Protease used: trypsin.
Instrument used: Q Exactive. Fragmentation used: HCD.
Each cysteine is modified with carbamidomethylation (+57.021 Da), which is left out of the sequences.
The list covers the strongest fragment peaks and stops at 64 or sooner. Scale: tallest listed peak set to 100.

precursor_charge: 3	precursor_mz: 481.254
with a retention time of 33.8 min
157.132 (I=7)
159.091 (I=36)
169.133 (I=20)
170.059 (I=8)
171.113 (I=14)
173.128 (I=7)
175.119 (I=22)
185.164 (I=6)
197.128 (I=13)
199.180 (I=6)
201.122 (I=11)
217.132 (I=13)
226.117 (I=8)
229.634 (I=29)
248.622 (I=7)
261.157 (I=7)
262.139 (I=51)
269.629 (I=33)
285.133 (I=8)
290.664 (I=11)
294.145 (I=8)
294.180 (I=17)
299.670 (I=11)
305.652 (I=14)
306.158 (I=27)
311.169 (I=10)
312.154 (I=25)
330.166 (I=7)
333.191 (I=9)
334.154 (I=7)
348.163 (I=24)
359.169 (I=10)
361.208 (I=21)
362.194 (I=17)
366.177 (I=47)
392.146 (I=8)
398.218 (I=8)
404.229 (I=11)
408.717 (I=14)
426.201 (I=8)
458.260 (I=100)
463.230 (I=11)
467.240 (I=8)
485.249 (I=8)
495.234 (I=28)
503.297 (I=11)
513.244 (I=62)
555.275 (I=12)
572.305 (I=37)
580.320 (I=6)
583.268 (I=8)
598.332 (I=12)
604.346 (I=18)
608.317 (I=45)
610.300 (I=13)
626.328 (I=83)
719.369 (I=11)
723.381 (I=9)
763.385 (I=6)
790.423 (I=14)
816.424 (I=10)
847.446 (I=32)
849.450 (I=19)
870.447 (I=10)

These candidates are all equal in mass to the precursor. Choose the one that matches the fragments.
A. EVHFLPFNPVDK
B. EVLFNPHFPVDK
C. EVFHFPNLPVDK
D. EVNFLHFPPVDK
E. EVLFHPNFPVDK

EVHFLPFNPVDK (A).

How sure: 99%
Matched peaks: 262.139 y2; 361.208 y3; 458.260 y4; 229.634 y4(2+); 572.305 y5; 719.369 y6; 816.424 y7; 408.717 y7(2+); 366.177 b3; 513.244 b4; 626.328 b5; 723.381 b6; 362.194 b6(2+); 870.447 b7; 555.275 y5-NH3; 348.163 b3-H2O; 495.234 b4-H2O; 608.317 b5-H2O; 201.122 a2; 485.249 a4; 598.332 a5; 169.133 internal PV-CO; 197.128 internal PV; 261.157 internal FL; 285.133 internal HF; 311.169 internal NPV; 312.154 internal PVD; 359.169 internal PFN; 398.218 internal HFL; 426.201 internal NPVD